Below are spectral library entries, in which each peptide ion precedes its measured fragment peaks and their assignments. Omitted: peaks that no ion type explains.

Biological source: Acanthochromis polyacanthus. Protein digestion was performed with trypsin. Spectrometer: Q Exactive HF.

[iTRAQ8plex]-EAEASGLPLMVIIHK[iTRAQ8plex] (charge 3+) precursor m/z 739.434
104.05, 0.245 [immonium M] | 110.07, 0.495 [immonium H] | 183.15, 0.367 [int LP-CO] | 211.14, 0.402 [int LP] | 294.69, 0.125 [y2++] | 305.21, 0.188 [cleaved tag] | 342.19, 0.238 [int PLM] | 434.25, 0.254 [b1+] |
441.25, 0.128 [int PLMV] | 451.32, 0.867 [y1+] | 505.29, 0.098 [b2+] | 588.37, 0.748 [y2+] | 634.33, 0.146 [b3+] | 701.46, 0.375 [y3+] | 705.37, 0.122 [b4+] | 814.54, 0.281 [y4+] |
831.41, 0.084 [b6-H2O+] | 849.42, 0.586 [b6+] | 913.61, 0.123 [y5+] | 934.51, 0.090 [a7+] | 962.51, 1.000 [b7+] | 1172.64, 0.217 [b9+] | 1254.79, 0.093 [y8+]
Match probability: 99%